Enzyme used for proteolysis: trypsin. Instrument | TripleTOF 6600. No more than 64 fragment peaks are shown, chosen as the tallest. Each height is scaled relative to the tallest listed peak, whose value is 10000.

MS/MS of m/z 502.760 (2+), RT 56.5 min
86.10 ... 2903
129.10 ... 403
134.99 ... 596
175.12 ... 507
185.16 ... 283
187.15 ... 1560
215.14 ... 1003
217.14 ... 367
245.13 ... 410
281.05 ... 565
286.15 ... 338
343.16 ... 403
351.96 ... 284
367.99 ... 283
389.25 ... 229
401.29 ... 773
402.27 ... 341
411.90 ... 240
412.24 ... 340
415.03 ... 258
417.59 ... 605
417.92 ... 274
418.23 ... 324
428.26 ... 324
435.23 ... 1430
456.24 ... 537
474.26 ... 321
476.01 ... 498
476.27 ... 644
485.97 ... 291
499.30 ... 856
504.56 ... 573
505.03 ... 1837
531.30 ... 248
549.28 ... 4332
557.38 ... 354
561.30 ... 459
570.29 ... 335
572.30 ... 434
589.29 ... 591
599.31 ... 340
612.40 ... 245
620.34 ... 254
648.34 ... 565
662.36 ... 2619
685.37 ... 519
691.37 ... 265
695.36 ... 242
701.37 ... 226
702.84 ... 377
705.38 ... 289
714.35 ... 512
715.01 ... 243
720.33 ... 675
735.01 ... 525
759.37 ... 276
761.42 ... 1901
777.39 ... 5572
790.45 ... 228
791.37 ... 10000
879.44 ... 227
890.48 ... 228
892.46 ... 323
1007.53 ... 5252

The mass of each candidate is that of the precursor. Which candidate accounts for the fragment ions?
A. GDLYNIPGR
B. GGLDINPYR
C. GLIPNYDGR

Pick B, GGLDINPYR.

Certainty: high, 99%
Marked peaks: {"y1": 175.12, "y3": 435.23, "y4": 549.28, "y5": 662.36, "y6": 777.39, "y7": 890.48, "b4": 343.16, "b5": 456.24, "b6": 570.29, "y6-H2O": 759.37, "immonium L/I": 86.10}